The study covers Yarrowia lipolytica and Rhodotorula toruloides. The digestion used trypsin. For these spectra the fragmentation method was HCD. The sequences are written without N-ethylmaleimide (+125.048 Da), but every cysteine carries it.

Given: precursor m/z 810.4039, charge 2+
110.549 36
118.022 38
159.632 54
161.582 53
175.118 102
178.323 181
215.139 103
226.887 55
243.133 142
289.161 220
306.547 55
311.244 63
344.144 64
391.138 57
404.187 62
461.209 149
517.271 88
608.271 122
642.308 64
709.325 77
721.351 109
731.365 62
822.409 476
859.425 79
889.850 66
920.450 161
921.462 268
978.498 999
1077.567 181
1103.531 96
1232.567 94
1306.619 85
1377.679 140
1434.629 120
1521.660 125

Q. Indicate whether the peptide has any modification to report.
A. No.

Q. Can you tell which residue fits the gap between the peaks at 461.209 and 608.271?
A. The residue matching the gap of 147.062 is phenylalanine (F), residue mass 147.068.

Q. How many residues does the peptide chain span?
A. 15 residues.

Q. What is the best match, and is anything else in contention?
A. LEADNVGVTIFGNDR
ID confidence: 0.98

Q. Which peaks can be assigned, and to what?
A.
y1 175.118
a2 215.139
b2 243.133
y3 404.187
y4 461.209
y5 608.271
b6 642.308
y6 721.351
y7 822.409
y9 978.498
y10 1077.567
y12 1306.619
y13 1377.679

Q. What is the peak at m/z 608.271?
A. mz=608.271; ion=y5; description=the last 5 residues (FGNDR), charge 1+

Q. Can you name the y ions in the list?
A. y1, y3, y4, y5, y6, y7, y9, y10, y12 and y13.

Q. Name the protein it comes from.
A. ATP synthase subunit alpha (Rt10032_c03g1679, A0A511KBE9, Rhodotorula toruloides), residues 92 to 106 (not unique: other genes encoding it, 3).